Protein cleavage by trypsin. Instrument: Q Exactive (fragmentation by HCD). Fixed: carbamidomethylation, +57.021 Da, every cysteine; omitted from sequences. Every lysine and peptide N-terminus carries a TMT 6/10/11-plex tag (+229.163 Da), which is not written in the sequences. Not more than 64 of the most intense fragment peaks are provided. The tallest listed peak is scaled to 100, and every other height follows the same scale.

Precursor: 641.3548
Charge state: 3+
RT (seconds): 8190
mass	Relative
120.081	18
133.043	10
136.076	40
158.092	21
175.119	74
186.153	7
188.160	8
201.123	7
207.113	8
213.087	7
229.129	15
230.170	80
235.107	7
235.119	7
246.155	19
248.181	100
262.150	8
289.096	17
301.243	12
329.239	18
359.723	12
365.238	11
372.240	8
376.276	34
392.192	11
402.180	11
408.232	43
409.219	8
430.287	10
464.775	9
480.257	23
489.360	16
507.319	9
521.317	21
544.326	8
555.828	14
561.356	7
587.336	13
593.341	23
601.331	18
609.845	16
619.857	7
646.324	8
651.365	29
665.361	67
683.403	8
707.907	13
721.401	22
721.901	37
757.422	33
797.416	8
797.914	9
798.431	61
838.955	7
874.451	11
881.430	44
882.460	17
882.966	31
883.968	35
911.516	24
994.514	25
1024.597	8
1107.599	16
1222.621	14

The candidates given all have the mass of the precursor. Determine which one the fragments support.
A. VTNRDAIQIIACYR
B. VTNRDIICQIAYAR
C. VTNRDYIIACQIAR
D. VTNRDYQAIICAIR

B, which is VTNRDIICQIAYAR.

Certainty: 0.99
Explained peaks:
y1+ +R	175.119
y2+ +A	246.155
y3+ +Y	409.219
y4+ +A	480.257
y5+ +I	593.341
y6+ +Q	721.401
y7+ +C	881.430
y8+ +I	994.514
y9+ +I	1107.599
y10+ +D	1222.621
y13++ +TNR	797.416
b1+ +V	329.239
b2+ +T	430.287
b3+ +N	544.326
b5++ +RD	408.232
b6++ +I	464.775
b7++ +I	521.317
b8++ +C	601.331
b9++ +Q	665.361
b10++ +I	721.901
b11++ +A	757.422
b12++ +Y	838.955
y1-NH3+	158.092
y2-NH3+	229.129
y3-NH3+	392.192
b4-NH3+	683.403
b5-NH3+	798.431
b6-NH3+	911.516
b7-NH3+	1024.597
a1+	301.243
internal AY-CO	207.113
internal AY	235.107
internal CQ	289.096
internal ICQ	402.180
imm. C(cam)	133.043
imm. Y	136.076
cleaved tag	230.170
y13++ isotope	797.914